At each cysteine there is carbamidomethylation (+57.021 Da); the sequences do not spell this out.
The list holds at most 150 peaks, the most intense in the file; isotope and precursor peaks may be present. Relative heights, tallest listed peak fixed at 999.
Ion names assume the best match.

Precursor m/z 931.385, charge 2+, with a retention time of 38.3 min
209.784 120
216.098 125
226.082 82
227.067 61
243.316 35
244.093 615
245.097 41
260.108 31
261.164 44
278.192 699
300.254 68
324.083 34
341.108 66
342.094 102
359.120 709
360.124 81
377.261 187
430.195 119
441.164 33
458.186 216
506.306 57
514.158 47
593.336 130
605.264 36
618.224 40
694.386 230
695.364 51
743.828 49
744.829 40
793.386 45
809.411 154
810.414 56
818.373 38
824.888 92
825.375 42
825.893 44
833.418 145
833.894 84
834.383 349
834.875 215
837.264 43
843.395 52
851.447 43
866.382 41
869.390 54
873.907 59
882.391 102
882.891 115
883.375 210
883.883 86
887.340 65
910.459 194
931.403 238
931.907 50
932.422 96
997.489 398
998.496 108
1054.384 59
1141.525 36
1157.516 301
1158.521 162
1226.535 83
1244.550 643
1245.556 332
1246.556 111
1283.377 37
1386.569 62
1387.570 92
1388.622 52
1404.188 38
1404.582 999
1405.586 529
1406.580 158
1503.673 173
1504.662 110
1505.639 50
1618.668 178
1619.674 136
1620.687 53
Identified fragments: 278.192: y2 +PR[Label:13C(6)], 377.261: y3 +V, 506.306: y4 +E, 593.336: y5 +S, 694.386: y6 +T, 809.411: y7 +D, 910.459: y8 +T, 997.489: y9 +S, 1157.516: y10 +C, 1244.550: y11 +S, 1404.582: y12 +C, 1618.668: y14 +DV, 244.093: b2 +NE, 359.120: b3 +D, 458.186: b4 +V, 618.224: b5 +C, 261.164: y2-NH3, 1226.535: y11-H2O, 1386.569: y12-H2O, 226.082: b2-H2O, 227.067: b2-NH3, 341.108: b3-H2O, 342.094: b3-NH3, 441.164: b4-NH3, 216.098: a2, 430.195: a4, 260.108: internal VC, 245.097: b2 M+1, 360.124: b3 M+1, 810.414: y7 M+1, 998.496: y9 M+1, 1158.521: y10 M+1, 1245.556: y11 M+1, 1246.556: y11 M+2, 1387.570: y12-H2O M+1, 1405.586: y12 M+1, 1406.580: y12 M+2, 1619.674: y14 M+1, 1620.687: y14 M+2
ID: NEDVCSCSTDTSEVPR[Label:13C(6)]
Probability: 99%
PTMs: a heavy SILAC label on R16
Formula: C64[13C]6H114N22O33S2
Cleavages seen: 13 of 15
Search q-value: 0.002
Protein match: Nuclear pore complex protein Nup153 (NUP153, P49790)

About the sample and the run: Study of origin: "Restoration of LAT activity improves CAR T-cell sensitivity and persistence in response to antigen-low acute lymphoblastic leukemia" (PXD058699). The sample under study is from Homo sapiens. Digestion protease: trypsin. These are HCD spectra acquired on Q Exactive HF-X.